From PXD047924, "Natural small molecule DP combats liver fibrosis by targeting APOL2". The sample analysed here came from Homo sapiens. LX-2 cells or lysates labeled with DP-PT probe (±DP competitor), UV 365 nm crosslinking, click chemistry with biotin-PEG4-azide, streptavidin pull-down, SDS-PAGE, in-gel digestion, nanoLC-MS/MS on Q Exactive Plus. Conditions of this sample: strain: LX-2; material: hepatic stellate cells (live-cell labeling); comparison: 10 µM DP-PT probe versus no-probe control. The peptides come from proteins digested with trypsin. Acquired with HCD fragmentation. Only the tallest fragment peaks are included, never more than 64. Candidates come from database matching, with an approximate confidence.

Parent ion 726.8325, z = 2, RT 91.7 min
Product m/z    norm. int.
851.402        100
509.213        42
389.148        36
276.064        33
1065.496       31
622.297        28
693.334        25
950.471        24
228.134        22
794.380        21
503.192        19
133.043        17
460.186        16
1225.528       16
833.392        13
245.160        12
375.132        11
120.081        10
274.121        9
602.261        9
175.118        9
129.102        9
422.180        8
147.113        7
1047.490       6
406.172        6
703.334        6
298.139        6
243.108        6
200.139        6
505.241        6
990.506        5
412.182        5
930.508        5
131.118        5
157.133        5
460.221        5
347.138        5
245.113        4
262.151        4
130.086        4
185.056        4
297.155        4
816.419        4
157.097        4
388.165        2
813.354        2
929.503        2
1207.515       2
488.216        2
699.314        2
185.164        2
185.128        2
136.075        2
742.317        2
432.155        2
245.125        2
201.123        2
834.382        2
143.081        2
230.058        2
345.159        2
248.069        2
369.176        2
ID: (+43.01)-ALC(+57.02)DVGTAISC(+57.02)SR (good, 85%); alternatively another sequence or form (speculative, 15%)
Matched intensity: 79%
Backbone bonds with an ion: 11 of 12
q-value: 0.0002
Species: Homo sapiens
Measured neutral mass: 1451.650 Da
Stretches of unproven order: A1-L2
Peak identities: internal VG-CO (129.10); immonium C(cam) (133.04); internal VG (157.10); internal AI-CO (157.13); y1 (175.12); internal AI (185.13); a2 (200.14); internal IS (201.12); b2 (228.13); internal SC(+57.02)-H2O (230.06); y2-NH3 (245.13); internal SC(+57.02) (248.07); y2 (262.15); internal LC(+57.02) (274.12); internal C(+57.02)D (276.06); internal C(+57.02)DV (375.13); b3 (388.17); internal LC(+57.02)D (389.15); y3 (422.18); internal C(+57.02)DVG (432.16); internal LC(+57.02)DV (488.22); b4 (503.19); y4 (509.21); b5 (602.26); y5 (622.30); y6 (693.33); b7-H2O (742.32); y7 (794.38); b8-H2O (813.35); y8-H2O (833.39); y8-NH3 (834.38); y8 (851.40); y9 (950.47); y10-H2O (1047.49); y10 (1065.50); y11-H2O (1207.52); y11 (1225.53)